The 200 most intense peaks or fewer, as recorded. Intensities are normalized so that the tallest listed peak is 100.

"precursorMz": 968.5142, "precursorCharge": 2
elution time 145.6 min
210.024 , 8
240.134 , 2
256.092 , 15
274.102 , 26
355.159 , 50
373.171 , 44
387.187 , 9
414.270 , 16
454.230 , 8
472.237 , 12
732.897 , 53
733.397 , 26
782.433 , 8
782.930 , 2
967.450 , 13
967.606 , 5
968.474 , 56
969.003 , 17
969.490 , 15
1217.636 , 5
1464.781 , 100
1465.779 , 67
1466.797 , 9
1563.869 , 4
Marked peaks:
mz,ion
256.092,b3-H2O
274.102,b3
355.159,b4-H2O
373.171,b4
414.270,y4-H2O
454.230,b5-H2O
472.237,b5
732.897,y13^2
733.397,y13^2+i
782.433,y14^2
782.930,y14^2+i
1464.781,y13
1465.779,y13+i
1563.869,y14
Best candidate: N(deam)GTVVPYTDDKITVAITK
Match probability: 0.60
Also possible: something unlisted (prob. 0.40)
Precursor neutral mass: 1935.014 Da

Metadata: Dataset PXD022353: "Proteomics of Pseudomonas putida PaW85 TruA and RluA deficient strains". In terms of species, the sample is from Pseudomonas putida KT2440. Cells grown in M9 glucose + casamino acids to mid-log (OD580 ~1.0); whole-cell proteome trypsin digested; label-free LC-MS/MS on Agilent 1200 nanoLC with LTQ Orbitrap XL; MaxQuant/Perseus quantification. Sample details: strain: PaW85 (KT2440 isogenic); material: whole cells; genotype: rluA deletion; medium: M9 glucose + casamino acids; time: mid-log phase. Peptides were produced with trypsin as the protease. These spectra were measured on LTQ Orbitrap XL.